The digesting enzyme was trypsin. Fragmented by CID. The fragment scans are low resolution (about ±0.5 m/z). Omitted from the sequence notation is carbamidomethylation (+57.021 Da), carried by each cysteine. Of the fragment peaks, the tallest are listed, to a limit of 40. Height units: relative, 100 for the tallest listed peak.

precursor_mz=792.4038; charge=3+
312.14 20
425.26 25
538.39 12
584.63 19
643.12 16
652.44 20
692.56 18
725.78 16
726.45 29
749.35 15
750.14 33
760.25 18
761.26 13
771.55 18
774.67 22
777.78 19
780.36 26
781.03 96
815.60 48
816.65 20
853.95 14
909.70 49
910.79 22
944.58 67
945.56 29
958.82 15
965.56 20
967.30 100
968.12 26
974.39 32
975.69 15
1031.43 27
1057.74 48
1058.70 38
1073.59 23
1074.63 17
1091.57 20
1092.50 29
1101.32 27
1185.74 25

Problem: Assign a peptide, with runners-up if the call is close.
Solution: EANKDGYVDVVQLEYNLLHR
Match confidence: high, 99%
Next best: -

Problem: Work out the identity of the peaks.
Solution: 967.30 y16++; 781.03 b14++; 944.58 y7; 909.70 y15++; 1057.74 y8; 815.60 y6; 1058.70 y8 M+1; 750.14 y12++; 945.56 y7 M+1; 1031.43 y17++; 1101.32 b19++; 1185.74 y9; 425.26 y3 or b4-H2O; 1073.59 b10-H2O; 1091.57 b10; 652.44 y5; 816.65 y6 M+1; 312.14 y2; 692.56 y11++; 1074.63 b10-H2O M+1; 643.12 y10++; 538.39 y4

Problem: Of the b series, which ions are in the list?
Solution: b10, b14 and b19.

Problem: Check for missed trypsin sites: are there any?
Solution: 1, C-terminal to K4.

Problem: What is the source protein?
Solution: Aldo/keto reductase family protein (NWMN_0572, A0A0H3KB88), residues 166 to 185.

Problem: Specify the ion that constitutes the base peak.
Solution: The ion y16++ gives the peak at m/z 967.30; it corresponds to the last 16 residues (DGYVDVVQLEYNLLHR), charge 2+.